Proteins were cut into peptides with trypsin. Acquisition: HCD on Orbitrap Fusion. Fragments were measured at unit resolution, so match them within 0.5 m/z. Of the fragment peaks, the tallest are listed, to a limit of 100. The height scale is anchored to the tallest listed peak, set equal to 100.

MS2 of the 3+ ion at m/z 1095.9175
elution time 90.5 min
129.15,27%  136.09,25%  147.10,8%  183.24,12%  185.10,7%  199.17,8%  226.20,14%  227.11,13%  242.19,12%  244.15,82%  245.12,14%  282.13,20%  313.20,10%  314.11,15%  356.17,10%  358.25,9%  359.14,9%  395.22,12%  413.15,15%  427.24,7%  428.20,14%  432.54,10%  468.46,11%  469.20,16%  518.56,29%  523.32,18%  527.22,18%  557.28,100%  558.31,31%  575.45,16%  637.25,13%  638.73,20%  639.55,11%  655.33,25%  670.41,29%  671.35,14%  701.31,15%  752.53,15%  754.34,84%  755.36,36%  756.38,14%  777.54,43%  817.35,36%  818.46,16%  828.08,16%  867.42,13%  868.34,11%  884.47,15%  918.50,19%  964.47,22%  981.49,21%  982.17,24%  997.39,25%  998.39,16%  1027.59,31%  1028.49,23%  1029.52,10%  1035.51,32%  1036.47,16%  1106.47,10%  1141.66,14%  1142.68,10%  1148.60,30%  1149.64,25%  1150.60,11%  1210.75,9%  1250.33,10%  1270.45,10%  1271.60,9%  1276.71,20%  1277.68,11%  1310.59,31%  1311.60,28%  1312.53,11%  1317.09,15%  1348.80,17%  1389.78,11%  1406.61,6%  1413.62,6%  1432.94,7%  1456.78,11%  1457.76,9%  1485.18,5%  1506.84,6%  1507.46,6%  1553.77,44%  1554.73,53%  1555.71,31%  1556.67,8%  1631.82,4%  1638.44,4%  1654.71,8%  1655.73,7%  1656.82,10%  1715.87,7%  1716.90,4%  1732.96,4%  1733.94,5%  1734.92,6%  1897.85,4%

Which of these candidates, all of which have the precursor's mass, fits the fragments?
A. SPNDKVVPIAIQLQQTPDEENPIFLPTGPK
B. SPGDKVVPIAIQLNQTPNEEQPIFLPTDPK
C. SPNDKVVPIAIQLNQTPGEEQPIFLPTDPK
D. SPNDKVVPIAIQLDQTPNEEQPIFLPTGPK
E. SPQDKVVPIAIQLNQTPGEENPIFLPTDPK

E, that is, SPQDKVVPIAIQLNQTPGEENPIFLPTDPK.

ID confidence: 0.99
Interpreted peaks: y(1)-H2O (129.15), y(1) (147.10), b(2) (185.10), y(2)-H2O (226.20), y(2) (244.15), b(3) (313.20), y(3) (359.14), b(4) (428.20), b(10)++ (518.56), y(5) (557.28), y(5) isotope (558.31), b(6)-H2O (637.25), b(6) (655.33), y(6) (670.41), y(6) isotope (671.35), b(14)++ (752.53), b(7) (754.34), b(7) isotope (755.36), y(14)++ (777.54), y(7) (817.35), y(7) isotope (818.46), y(15)++ (828.08), b(16)++ (867.42), b(9) (964.47), y(9) (1027.59), y(9) isotope (1028.49), b(10) (1035.51), b(10) isotope (1036.47), y(10) (1141.66), y(10) isotope (1142.68), b(11) (1148.60), b(11) isotope (1149.64), y(11) (1270.45), y(11) isotope (1271.60), b(12) (1276.71), b(12) isotope (1277.68), b(13) (1389.78), b(26)++ (1413.62), y(13) (1456.78), y(13) isotope (1457.76), y(14) (1553.77), y(14) isotope (1554.73), b(15) (1631.82), y(15) (1654.71), y(15) isotope (1655.73), b(16)-NH3 (1715.87), b(16)-NH3 isotope (1716.90), b(16) (1732.96), b(16) isotope (1733.94)